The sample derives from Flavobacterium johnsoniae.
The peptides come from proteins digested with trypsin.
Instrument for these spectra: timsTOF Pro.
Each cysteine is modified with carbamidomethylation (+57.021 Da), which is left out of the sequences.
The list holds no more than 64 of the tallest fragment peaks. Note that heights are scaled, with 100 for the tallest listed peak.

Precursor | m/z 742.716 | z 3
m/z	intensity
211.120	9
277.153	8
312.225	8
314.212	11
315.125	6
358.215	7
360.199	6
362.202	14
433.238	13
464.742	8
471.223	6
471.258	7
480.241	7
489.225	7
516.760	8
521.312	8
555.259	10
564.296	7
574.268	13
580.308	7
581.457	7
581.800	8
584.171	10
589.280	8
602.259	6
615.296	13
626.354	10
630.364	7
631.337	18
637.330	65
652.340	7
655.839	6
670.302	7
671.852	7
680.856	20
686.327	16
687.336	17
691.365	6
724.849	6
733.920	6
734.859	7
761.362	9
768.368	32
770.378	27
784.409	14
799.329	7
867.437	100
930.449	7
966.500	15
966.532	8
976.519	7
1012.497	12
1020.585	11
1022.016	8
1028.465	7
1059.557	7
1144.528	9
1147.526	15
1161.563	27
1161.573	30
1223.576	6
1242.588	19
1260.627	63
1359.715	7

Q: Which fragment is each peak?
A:
ion	m/z
y8	867.437
y6	637.330
b12	1260.627
y7	768.368
b11	1161.563
y9	966.500
y3	362.202
y4	433.238
y19-H2O^2	1012.497
b11-NH3	1144.528
b6	589.280
b10^2	516.760
y5	580.308

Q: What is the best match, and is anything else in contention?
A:
1. ALSESTSKLDEVVVMGFASQK [99%]

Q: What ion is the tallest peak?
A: At m/z 867.437: y8, corresponding to the last 8 residues (VMGFASQK), charge 1+.

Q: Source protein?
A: SusC-like TonB-dependent receptor (Fjoh_4814, A5FAF5), residues 92 to 112.